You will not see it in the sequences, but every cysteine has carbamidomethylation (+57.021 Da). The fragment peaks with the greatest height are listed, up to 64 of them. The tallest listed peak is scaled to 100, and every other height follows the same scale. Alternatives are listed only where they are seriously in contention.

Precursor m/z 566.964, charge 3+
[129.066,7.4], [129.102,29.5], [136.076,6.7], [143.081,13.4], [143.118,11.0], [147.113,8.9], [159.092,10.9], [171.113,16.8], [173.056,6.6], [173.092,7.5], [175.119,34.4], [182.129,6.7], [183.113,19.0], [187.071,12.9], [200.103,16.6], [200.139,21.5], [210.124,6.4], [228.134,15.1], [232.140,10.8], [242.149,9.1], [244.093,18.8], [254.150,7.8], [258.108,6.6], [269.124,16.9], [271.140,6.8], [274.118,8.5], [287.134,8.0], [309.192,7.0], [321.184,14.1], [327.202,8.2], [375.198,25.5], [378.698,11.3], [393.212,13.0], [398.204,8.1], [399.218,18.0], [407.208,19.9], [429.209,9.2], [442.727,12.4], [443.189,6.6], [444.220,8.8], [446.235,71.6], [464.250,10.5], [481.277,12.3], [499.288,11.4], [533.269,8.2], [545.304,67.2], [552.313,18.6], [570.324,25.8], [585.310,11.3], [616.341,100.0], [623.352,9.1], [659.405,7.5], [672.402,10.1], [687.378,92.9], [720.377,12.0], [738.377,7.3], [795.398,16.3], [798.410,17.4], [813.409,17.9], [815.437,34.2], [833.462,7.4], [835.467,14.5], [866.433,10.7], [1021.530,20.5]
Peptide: QVVTAAADGAQAAVAAER
Assignment confidence: 99%
Competing matches: none close
Backbone bonds with an ion: 12 of 17; Source protein: Thioredoxin reductase (trxB1, B5Y741); Taxon: Coprothermobacter proteolyticus; Observed mass: 1697.870 Da; Residues the ladder does not order: Q1-V2, T4-A5, A7-G9, A16-E17
Ions assigned:
- int. GA, 129.066
- int. AA, 143.081
- int. AV-CO, 143.118
- int. AV, 171.113
- int. DG, 173.056
- int. TA, 173.092
- y1, 175.119
- int. AD, 187.071
- int. AQ, 200.103
- a2, 200.139
- b2-H2O, 210.124
- b2, 228.134
- int. AAV, 242.149
- int. ADG, 244.093
- int. AAD, 258.108
- int. AQA, 271.140
- y2-NH3, 287.134
- b3-H2O, 309.192
- b3, 327.202
- y3, 375.198
- y8-H2O^2+, 399.218
- y4-NH3, 429.209
- y4, 446.235
- b5-H2O, 481.277
- b5, 499.288
- y5, 545.304
- b6-H2O, 552.313
- b6, 570.324
- y6, 616.341
- b7-H2O, 623.352
- y7, 687.378
- b8-H2O, 738.377
- b9-H2O, 795.398
- y8-NH3, 798.410
- b9, 813.409
- y8, 815.437
- b10-H2O, 866.433

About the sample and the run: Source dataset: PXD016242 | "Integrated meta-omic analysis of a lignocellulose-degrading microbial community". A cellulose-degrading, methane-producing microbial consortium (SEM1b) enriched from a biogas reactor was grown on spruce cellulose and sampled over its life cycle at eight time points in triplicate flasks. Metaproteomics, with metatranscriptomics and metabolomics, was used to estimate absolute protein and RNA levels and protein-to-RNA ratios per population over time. Conditions of this sample: organism: SEM1b microbial consortium (Ruminiclostridium thermocellum, Coprothermobacter proteolyticus, Methanothermobacter thermautotrophicus and others); material: cells from culture; medium: spruce cellulose medium; time: 13 h. Digestion protease: trypsin. Setup: Q Exactive, HCD.